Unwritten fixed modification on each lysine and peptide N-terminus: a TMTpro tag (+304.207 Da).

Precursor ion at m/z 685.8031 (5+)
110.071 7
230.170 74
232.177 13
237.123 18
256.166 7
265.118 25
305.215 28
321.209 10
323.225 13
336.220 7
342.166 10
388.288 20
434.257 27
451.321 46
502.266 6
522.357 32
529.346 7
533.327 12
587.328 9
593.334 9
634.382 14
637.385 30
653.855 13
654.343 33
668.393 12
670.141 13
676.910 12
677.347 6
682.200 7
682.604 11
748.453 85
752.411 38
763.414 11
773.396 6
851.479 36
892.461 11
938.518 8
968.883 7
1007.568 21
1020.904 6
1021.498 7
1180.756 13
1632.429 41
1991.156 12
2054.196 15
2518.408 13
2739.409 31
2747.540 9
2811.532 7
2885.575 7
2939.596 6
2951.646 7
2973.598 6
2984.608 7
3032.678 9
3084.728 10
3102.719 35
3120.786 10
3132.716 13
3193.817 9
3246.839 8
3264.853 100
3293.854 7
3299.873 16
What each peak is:
- 305.215: tag ion
- 434.257: b1
- 451.321: y1
- 522.357: y2
- 533.327: b2
- 682.200: parent-H2O(5+)
- 748.453: y4
- 763.414: b4
- 892.461: b5
- 1021.498: b6
- 1180.756: y5
Putative IDs:
* EVTEEEKTKEEKPEAK, 99%
Mods: only the fixed ones; Monoisotopic mass: 3423.9779 Da; Precursor error: +0.3 ppm; Explained intensity: 24%; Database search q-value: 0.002; Source protein: Histone deacetylase 1 (Hdac1, O09106); Location: 458-473; Precursor neutral mass: 3423.979 Da; Order not shown by the fragments: T3-E4, K7-E11, P13-E14

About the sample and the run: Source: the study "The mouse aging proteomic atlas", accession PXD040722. The material is from Mus musculus. Sample details: strain: C57BL/6J; genotype: wild type; mixed in run: ages 6, 15, 24 and 30 months. The proteins had been digested by trypsin. Spectra from Orbitrap Fusion Lumos.